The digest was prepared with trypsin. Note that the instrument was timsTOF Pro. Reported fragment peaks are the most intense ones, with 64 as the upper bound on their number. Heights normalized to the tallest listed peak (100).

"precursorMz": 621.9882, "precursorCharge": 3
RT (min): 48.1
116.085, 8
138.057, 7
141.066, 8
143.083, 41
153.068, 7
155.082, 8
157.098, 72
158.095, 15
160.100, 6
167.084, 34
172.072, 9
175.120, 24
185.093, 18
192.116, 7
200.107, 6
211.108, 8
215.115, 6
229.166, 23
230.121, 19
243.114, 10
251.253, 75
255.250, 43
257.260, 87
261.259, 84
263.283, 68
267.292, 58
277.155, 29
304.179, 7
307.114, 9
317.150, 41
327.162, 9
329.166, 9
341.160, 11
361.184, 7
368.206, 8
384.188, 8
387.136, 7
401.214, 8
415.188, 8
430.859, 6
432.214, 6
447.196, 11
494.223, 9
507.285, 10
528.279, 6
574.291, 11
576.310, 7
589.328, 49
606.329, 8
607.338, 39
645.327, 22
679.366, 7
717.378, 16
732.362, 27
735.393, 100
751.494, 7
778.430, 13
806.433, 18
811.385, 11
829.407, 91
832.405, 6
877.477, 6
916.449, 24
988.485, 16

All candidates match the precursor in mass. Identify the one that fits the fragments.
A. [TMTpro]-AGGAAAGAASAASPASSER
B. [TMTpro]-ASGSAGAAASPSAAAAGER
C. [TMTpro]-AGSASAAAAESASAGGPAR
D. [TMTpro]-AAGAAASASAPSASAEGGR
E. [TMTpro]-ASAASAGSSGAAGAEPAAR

Option: B; peptide: [TMTpro]-ASGSAGAAASPSAAAAGER. Matched fragment ions of the b and y series: 1 for A, 12 for B, 2 for C, 1 for D and 1 for E.

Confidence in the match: 99%
Marked peaks:
175.120,y1
361.184,y3
432.214,y4
574.291,y6
645.327,y7
732.362,y8
829.407,y9
916.449,y10
607.338,b4
735.393,b6
806.433,b7
877.477,b8
158.095,y1-17
415.188,y4-17
589.328,b4-18
717.378,b6-18